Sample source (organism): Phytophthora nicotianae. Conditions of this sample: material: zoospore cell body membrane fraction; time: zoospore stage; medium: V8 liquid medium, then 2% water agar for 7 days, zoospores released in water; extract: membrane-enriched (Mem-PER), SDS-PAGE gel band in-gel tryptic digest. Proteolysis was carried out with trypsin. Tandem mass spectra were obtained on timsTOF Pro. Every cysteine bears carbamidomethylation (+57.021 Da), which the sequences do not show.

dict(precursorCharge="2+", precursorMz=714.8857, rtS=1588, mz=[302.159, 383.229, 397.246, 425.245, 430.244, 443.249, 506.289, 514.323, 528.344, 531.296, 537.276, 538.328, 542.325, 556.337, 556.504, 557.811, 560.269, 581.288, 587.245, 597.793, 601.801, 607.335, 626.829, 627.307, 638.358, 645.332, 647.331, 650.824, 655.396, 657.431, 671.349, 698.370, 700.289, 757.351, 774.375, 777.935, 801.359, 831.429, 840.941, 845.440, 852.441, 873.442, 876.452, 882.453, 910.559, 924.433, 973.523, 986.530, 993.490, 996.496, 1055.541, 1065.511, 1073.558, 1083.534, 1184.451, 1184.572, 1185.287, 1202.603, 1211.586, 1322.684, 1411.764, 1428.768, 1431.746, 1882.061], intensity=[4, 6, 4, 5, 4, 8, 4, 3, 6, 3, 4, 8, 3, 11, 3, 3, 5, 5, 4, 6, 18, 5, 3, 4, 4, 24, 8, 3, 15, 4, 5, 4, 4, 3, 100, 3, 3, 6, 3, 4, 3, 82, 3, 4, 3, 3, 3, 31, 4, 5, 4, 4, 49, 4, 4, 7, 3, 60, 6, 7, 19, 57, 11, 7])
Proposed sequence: LIESLVENEQVR [high, 99%]
Mods: none
Precursor error: -3.6 ppm
Cleavages seen: 7 of 11
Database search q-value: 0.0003
Annotated peaks: 531.296 [y4]; 645.332 [y5]; 774.375 [y6]; 873.442 [y7]; 986.530 [y8]; 1073.558 [y9]; 537.276 [y9^2+]; 1202.603 [y10]; 601.801 [y10^2+]; 443.249 [b4]; 556.337 [b5]; 655.396 [b6]; 757.351 [y6-NH3]; 1055.541 [y9-H2O]; 1184.572 [y10-H2O]; 425.245 [b4-H2O]; 538.328 [b5-H2O]; 1428.768 [prec]